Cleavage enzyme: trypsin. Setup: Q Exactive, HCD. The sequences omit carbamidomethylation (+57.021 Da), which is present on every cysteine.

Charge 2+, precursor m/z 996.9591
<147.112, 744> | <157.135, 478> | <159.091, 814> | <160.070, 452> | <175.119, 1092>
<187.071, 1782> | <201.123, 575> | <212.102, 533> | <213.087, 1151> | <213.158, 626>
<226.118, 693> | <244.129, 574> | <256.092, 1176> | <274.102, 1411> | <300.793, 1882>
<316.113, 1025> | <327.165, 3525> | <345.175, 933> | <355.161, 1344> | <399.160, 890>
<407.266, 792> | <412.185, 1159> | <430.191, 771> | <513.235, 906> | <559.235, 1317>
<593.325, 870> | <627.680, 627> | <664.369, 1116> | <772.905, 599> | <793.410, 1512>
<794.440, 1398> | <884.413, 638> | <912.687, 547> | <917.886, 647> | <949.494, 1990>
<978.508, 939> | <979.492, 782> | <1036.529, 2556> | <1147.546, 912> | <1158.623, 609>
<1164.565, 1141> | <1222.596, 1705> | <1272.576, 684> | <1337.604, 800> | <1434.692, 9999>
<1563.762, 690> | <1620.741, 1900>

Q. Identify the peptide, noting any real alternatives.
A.
1) ESGVGEPDWSGVEAGEFLK | 99%

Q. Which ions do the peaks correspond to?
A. 1434.69 -> y13, 1036.53 -> y10, 949.49 -> y9, 1620.74 -> y15, 187.07 -> internal GE, 1222.60 -> y11, 793.41 -> y7, 274.10 -> b3, 355.16 -> b4-H2O, 559.24 -> b6, 256.09 -> b3-H2O, 412.19 -> b5-H2O, 213.09 -> internal PD, 664.37 -> y6, 593.33 -> y5, 159.09 -> imm W, 407.27 -> y3, 430.19 -> b5, 147.11 -> y1, 226.12 -> internal SGV-H2O, 1563.76 -> y14, 244.13 -> internal SGV

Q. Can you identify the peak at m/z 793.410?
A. m/z: 793.410 | Ion: y7 | Description: the last 7 residues (EAGEFLK), charge 1+

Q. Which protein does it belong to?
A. Tankyrase 1 binding protein 1 (Tnks1bp1, D3ZF26), residues 1230 to 1248.

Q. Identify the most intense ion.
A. The annotation at m/z 1434.692 is y13, which stands for the last 13 residues (PDWSGVEAGEFLK), charge 1+.